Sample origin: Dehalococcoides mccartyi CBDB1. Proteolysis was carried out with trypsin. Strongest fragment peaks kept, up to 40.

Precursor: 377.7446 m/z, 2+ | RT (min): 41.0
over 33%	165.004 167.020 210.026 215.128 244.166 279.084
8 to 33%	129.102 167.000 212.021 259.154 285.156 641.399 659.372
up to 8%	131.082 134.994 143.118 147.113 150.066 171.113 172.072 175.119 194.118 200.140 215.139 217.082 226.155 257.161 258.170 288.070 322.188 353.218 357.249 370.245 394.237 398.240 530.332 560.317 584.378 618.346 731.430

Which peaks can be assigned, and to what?
147.113: y1 +K, 244.166: y2 +P, 357.249: y3 +L, 584.378: y5 +NI, 641.399: y6 +G, 171.113: b2 +LG, 285.156: b3 +N, 398.240: b4 +I, 129.102: y1-H2O, 226.155: y2-H2O, 143.118: a2, 257.161: a3, 370.245: a4

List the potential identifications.
LGNILPK
Estimated confidence: 99%

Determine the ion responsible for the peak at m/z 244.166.
The signal at m/z 244.166 is annotated y2: the last 2 residues (PK), charge 1+.

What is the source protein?
DegV family protein (cbdbA1190, A0A916KMV8), residues 244 to 250.